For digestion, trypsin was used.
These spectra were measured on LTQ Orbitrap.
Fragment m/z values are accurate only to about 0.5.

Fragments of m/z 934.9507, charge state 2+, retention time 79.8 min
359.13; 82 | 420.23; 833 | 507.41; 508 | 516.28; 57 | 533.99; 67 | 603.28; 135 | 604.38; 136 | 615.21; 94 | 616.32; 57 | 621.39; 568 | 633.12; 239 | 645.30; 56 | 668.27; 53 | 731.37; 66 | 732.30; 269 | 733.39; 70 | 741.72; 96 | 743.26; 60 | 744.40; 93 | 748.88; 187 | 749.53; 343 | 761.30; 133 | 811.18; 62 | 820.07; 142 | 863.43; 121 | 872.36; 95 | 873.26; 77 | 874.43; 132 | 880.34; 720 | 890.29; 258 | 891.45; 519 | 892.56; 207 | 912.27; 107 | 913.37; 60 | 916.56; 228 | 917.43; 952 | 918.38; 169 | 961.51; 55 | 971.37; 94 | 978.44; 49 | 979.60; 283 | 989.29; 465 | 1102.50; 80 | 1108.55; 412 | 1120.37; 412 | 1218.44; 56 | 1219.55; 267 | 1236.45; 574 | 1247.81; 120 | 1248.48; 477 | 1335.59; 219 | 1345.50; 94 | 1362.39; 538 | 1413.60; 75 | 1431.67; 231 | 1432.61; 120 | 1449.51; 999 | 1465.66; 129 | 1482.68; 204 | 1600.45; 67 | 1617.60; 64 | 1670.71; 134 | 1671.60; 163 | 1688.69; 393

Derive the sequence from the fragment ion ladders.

For the precursor at m/z 934.9507 in charge state 2+, the neutral mass is 1867.887 Da.

y ladder, read from the C-terminal end, beginning with water plus a proton (19.018):
y(n) 420.23: +401.21 = a stretch that the mass alone does not identify
y(n) 507.41: +87.18 = S
y(n) 621.39: +113.98 = N
y(n) 749.53: +128.14 = K/Q
y(n) 880.34: +130.81 = M
y(n) 979.60: +99.26 = V
y(n) 1108.55: +128.95 = E
y(n) 1236.45: +127.90 = K/Q
y(n) 1335.59: +99.14 = V
y(n) 1482.68: +147.09 = F
Delta (MH+ - last y): 386.21 = a stretch that the mass alone does not identify

b ladder from the N-terminus, baseline proton = 1.007:
b(n) 533.99: +532.98 = a stretch that the mass alone does not identify
b(n) 633.12: +99.13 = V
b(n) 761.30: +128.18 = K/Q
b(n) 890.29: +128.99 = E
b(n) 989.29: +99.00 = V
b(n) 1120.37: +131.08 = M
b(n) 1248.48: +128.11 = K/Q
b(n) 1362.39: +113.91 = N
b(n) 1449.51: +87.12 = S
b(n) 1617.60: +168.09 = a mass that would fit A + P
b(n) 1688.69: +71.09 = A
Remainder from the last b ion to MH+ minus water: 162.19 = a stretch that the mass alone does not identify

The steps fix {386.21}FV(K/Q)EVM(K/Q)NS{168.09}A{162.19}, where a mass stands for residues that they leave open.

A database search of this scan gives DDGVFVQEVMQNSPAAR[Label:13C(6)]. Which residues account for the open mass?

- DDGV: calculated 386.144, observed 386.21
- PA: calculated 168.090, observed 168.09
- R[Label:13C(6)]: calculated 162.121, observed 162.19
Its calculated mass is 1867.883 Da, and the precursor gives 1867.887.

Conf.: near certain
Marked peaks: a4 = 359.13; y4 = 420.23; y5 = 507.41; b5-H2O = 516.28; b5 = 533.99; y6-H2O = 603.28; y6-NH3 = 604.38; b6-H2O = 615.21; y6 = 621.39; b6 = 633.12; y12++ = 668.27; y7-H2O = 731.37; y7-NH3 = 732.30; y13++ = 741.72; b7-H2O = 743.26; b7-NH3 = 744.40; y7 = 749.53; b7 = 761.30; y15++ = 820.07; y8-NH3 = 863.43; b8-H2O = 872.36; y8 = 880.34; b8 = 890.29; b9-H2O = 971.37; y9 = 979.60; b9 = 989.29; b10-H2O = 1102.50; y10 = 1108.55; b10 = 1120.37; y11-H2O = 1218.44; y11-NH3 = 1219.55; y11 = 1236.45; b11 = 1248.48; y12 = 1335.59; b12-NH3 = 1345.50; b12 = 1362.39; b13-H2O = 1431.67; b13 = 1449.51; y13-NH3 = 1465.66; y13 = 1482.68; b15-NH3 = 1600.45; b15 = 1617.60; b16-H2O = 1670.71; b16-NH3 = 1671.60; b16 = 1688.69